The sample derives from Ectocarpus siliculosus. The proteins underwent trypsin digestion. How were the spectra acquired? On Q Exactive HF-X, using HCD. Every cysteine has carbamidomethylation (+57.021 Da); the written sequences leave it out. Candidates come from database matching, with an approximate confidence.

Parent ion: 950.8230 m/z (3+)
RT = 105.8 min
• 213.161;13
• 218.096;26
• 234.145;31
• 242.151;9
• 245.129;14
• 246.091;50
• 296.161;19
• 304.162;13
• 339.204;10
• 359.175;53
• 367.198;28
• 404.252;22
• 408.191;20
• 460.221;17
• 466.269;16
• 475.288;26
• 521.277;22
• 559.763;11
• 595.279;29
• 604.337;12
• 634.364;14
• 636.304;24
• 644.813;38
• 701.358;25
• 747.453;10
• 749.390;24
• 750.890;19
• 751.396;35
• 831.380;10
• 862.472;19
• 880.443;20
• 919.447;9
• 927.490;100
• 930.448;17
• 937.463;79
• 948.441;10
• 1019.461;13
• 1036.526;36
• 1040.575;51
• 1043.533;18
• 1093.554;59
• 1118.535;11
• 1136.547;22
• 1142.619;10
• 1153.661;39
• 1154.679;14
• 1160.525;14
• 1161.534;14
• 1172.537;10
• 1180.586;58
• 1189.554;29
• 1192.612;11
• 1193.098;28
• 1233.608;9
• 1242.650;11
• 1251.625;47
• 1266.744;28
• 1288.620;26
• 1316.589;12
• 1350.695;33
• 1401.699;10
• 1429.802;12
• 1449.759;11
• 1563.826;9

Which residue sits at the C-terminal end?
Lysine, written K.

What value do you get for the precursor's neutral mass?
That works out to 2849.447 Da: (m/z − 1.00728) × 3.

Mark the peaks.
internal VL = 213.161 | a2 = 218.096 | y2 = 234.145 | internal AGI = 242.151 | b2 = 246.091 | b3 = 359.175 | y7-18^2+ = 367.198 | y4 = 404.252 | b4 = 460.221 | y5 = 475.288 | y7 = 751.396 | y8 = 880.443 | y9-18 = 919.447 | y9 = 937.463 | y10 = 1036.526 | y11 = 1093.554 | b12-17 = 1172.537 | y12 = 1180.586 | b12 = 1189.554 | y13-18 = 1233.608 | y13 = 1251.625 | b13 = 1288.620 | y14 = 1350.695 | b14 = 1401.699 | y15 = 1449.759

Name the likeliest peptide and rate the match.
NMITGTSQADVAVLVVASGVGEFEAGISK
Probability: 0.99

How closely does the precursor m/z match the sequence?
Using the theoretical m/z of 950.8233, one obtains an error of -0.3 ppm.

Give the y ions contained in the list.
y2, y4, y5, y7, y8, y9, y10, y11, y12, y13, y14 and y15.